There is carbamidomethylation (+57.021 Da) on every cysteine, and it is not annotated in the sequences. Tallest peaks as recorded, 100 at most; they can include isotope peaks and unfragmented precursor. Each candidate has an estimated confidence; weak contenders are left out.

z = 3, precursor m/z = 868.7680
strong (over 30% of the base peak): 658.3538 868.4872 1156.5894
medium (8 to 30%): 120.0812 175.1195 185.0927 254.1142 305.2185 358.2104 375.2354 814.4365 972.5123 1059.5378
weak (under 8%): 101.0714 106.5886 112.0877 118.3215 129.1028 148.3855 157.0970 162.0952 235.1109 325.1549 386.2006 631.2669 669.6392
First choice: AGSGLLTFADTTQNAPSSAGVPADVTR (prob. 0.90)
Modifications: none
Molecular formula: C110H178N32O41
Monoisotopic mass: 2603.2827 Da
Matched intensity: 59%
Bond coverage: 8 of 26
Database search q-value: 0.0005
Protein match: Glutamate-1-semialdehyde 2,1-aminomutase (hemL, Q0KDN9)
Observed mass: 2603.282 Da
Ions assigned: 101.0714: a2; 112.0877: immonium R-17; 120.0812: immonium F; 129.1028: internal GV-28; 157.0970: internal GV; 175.1195: y1; 185.0927: internal PS; 358.2104: y3-17; 375.2354: y3; 386.2006: b5; 658.3538: y6; 814.4365: y8; 972.5123: y10; 1059.5378: y11; 1156.5894: y12

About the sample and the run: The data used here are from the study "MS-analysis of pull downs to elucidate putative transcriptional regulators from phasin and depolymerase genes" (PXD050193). The sample originates from Cupriavidus necator H16. Recorded for this sample: strain: Re2058/pCB113 (derived from H16); material: promoter pull-down eluate from crude protein extract; medium: mineral salts medium with canola oil and urea; treatment: promoter DNA pull-down. The protease used was trypsin. What were the spectra measured on? Q Exactive HF. Multiply charged fragments may be listed at their singly charged m/z, since the data were charge-deconvoluted.